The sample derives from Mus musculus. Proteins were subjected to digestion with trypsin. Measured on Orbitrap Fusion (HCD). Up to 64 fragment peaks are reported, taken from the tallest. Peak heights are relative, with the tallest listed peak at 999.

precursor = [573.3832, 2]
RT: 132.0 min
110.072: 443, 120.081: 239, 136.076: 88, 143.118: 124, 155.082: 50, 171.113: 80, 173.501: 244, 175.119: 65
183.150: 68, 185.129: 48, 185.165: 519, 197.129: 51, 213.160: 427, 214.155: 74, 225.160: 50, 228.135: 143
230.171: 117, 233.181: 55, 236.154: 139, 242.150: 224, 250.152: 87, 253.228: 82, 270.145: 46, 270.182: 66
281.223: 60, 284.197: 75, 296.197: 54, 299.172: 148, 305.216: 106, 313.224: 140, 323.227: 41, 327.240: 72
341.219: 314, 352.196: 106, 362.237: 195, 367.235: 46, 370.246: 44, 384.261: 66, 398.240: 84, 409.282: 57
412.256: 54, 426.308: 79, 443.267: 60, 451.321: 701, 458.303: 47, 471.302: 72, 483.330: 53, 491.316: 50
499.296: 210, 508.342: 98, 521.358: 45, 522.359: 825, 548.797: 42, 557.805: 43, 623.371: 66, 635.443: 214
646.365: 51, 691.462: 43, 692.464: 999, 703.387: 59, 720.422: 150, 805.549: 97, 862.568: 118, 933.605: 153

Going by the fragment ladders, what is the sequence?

For precursor m/z 573.3832 and charge 2+: neutral mass 1144.752 Da.

We read the y series from the C-terminus, starting from water plus a proton (19.018):
y1 451.321: +432.303 = K(+304.21)
y2 522.359: +71.038 = A
y3 635.443: +113.084 = L/I
y4 692.464: +57.021 = G
y5 805.549: +113.085 = L/I
y6 862.568: +57.019 = G
y7 933.605: +71.037 = A
The last y ion falls 212.15 short of MH+, which corresponds to a gap (could be L/I + V, in either order)

b ions, from the N-terminus, starting at a proton (1.007):
b2 213.160: +212.153 = a gap (could be L/I + V, in either order)
b3 284.197: +71.037 = A
b4 341.219: +57.022 = G

Together the steps give [212.153 Da]AGLGLAK[+304.2071], with each open stretch written as its mass. Mass does not tell L from I, so L stands for either.

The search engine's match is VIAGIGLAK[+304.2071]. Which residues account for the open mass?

Gap 212.153 -> VI (212.152)
Peptide mass: 1144.750 Da (calculated).

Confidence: 99%
Peak annotations:
692.464,y(4)
522.359,y(2)
451.321,y(1)
185.165,a(2)
213.160,b(2)
341.219,b(4)
242.150,int. IAG
635.443,y(3)
933.605,y(7)
299.172,int. AGIG
228.135,int. GIG
313.224,a(4)
143.118,int. GI-CO
862.568,y(6)
305.216,intact tag
805.549,y(5)
171.113,int. GI
284.197,b(3)
185.129,int. IA